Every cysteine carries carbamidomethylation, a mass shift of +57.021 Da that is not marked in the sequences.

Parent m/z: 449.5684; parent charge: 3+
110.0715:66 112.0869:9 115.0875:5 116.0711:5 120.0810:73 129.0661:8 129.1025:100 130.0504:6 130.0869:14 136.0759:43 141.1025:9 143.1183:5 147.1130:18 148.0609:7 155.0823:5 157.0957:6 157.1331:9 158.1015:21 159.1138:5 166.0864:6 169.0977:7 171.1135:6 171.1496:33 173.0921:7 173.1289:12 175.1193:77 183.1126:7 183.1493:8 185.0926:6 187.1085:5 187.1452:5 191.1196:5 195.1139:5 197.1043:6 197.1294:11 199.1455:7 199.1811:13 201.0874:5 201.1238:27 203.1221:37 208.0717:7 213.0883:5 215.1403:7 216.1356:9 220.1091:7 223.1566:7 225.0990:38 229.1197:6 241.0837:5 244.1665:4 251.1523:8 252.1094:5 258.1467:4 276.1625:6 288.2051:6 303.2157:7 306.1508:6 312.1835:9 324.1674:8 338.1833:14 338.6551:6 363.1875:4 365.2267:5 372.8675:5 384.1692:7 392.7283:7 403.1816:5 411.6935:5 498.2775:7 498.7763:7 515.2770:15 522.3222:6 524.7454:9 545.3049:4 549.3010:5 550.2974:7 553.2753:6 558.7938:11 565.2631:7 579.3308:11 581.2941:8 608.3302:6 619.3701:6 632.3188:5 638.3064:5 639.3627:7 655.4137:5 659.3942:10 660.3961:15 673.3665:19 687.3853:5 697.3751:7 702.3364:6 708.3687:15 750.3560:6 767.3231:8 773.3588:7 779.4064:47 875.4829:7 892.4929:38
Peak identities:
- y1+, 175.1193
- y2+, 303.2157
- y4+, 579.3308
- y5+, 708.3687
- y6+, 779.4064
- y7+, 892.4929
- y8++, 515.2770
- y9++, 558.7938
- y9+++, 372.8675
- y10++, 608.3302
- b7-H2O+, 750.3560
- a2+, 203.1221
- internal-VSH, 324.1674
- internal-SHL, 338.1833
- H immonium, 110.0715
- R-NH3 immonium, 112.0869
- F immonium, 120.0810
First choice: MVSHLAEEFKR [0.99]
Modified residues: none | Calculated mass: 1345.6813 Da | Precursor error: +1.6 ppm | Bond coverage: 9 of 10 | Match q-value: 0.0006 | Source protein: Heat shock-related 70 kDa protein 2 (HSPA2, P54652) | Measured neutral mass: 1345.683 Da

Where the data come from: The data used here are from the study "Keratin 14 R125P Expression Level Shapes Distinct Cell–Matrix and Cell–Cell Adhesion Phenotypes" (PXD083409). The analysed material came from Homo sapiens. Experimental condition: material: integrin adhesion complexes from keratinocytes; time: 72 h culture; extract: DTBP-crosslinked integrin adhesion complex isolation, in-gel trypsin digestion. Protein digestion was performed with trypsin. Mass spectrometer used: Q Exactive HF.